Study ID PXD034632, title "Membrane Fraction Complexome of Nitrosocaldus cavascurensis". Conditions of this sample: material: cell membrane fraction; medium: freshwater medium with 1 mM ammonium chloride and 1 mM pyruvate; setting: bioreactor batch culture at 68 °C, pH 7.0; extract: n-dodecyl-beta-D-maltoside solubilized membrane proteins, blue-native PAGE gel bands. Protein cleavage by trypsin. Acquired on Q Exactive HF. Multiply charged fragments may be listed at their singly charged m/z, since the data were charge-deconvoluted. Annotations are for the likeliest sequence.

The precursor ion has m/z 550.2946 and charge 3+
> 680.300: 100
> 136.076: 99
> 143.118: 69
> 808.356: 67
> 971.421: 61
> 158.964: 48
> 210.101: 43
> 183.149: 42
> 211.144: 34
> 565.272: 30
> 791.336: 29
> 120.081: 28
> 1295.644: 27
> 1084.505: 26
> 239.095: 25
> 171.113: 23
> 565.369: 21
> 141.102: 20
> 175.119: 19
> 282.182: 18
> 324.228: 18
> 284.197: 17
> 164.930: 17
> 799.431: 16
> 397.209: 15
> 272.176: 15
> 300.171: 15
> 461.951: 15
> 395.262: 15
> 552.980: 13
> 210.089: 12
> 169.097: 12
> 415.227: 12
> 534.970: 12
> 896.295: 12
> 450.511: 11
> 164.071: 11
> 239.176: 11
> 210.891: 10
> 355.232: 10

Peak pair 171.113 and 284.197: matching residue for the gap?
A gap of 113.084 fits leucine or isoleucine (L/I), residue mass 113.084.

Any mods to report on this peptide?
No modification to report.

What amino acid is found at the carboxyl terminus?
Arginine, R.

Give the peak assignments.
mz,ion
120.081,imm(F)
136.076,imm(Y)
141.102,int AP-CO
143.118,a2
169.097,int AP
171.113,b2
175.119,y1
183.149,int PL-CO
211.144,int PL
282.182,int IAP
284.197,b3
324.228,int PLL
355.232,b4
395.262,int LIAP
565.272,y4
565.369,b6
680.300,y5
791.336,y6-NH3
808.356,y6
971.421,y7
1084.505,y8

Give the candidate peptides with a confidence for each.
- GLIAPLLYQDFNER	99%

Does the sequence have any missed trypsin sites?
Count: 0.

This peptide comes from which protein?
Fe-S oxidoreductase (NCAV_1498, A0A2K5ASS7), residues 412 to 425.